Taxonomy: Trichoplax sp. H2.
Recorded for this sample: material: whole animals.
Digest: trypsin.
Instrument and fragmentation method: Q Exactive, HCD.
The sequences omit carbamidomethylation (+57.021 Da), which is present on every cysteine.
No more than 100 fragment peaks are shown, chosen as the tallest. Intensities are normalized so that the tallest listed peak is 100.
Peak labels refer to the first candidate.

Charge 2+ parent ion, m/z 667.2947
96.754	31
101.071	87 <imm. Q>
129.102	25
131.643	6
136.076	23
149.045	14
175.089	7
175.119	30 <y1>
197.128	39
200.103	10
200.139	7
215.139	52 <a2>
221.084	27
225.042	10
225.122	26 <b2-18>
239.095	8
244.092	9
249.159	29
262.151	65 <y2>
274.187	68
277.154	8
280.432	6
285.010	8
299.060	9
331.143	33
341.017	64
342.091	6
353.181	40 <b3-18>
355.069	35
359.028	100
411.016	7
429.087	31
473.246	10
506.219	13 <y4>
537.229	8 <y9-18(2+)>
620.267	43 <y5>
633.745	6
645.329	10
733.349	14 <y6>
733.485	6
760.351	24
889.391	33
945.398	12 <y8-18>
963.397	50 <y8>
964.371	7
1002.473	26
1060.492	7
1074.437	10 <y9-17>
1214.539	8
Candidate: ELQDDINEDSR, firm
Modifications: none | Formula: C52H84N16O25 | Mass error: -3.4 ppm | Intensity explained: 37% | Cleavages seen: 6 of 10 | Protein: Uncharacterized protein (TRIADDRAFT_60038, B3S747) | Location: 50-60 | Precursor neutral mass: 1332.575 Da | Order not fixed by the main ion series: E1-Q3, E8-D9